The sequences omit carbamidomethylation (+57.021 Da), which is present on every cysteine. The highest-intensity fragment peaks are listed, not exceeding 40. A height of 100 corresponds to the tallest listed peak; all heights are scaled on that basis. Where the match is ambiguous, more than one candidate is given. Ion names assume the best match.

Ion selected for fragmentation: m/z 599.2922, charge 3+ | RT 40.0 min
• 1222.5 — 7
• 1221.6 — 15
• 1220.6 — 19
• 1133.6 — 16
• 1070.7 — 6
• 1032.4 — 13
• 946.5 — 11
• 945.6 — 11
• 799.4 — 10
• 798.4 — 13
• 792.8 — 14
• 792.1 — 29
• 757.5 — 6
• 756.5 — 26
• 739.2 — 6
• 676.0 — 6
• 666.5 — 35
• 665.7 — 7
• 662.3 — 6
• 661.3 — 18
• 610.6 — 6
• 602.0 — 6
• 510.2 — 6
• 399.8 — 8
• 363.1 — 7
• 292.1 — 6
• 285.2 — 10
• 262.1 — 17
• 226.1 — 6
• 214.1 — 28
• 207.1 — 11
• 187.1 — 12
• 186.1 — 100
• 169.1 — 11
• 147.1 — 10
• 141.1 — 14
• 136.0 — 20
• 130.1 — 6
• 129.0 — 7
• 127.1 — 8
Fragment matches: 147.1: y1 +K, 262.1: y2 +D, 661.3: y6, 798.4: y7 +H, 399.8: y7^2, 945.6: y8 +F, 1032.4: y9 +S, 1133.6: y10 +T, 1220.6: y11 +S, 610.6: y11^2, 756.5: y13^2 +YQ, 792.1: y14^2 +A, 214.1: b2 +NV, 285.2: b3 +A, 676.0: b12^2, 129.0: y1-H2O, 602.0: y11-H2O^2, 186.1: a2, 136.0: immonium Y, 662.3: y6 iso1, 1221.6: y11 iso1
Rank 1: NVAYQSTSFHNTALDK
Chance of being right: 99%
Modifications: none | Calculated mass: 1794.8537 Da | Error: +0.6 ppm | Backbone bonds with an ion: 11 of 15 | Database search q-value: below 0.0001 | From protein: Focadhesin (FOCAD, Q5VW36) | Species: Homo sapiens | Precursor neutral mass: 1794.855 Da

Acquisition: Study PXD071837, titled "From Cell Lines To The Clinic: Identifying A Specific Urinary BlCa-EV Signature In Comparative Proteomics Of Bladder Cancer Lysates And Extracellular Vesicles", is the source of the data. Origin (species): Homo sapiens. Digestion: trypsin. MS/MS on Orbitrap Eclipse, fragmentation by HCD. The fragment scans are low resolution (about ±0.5 m/z).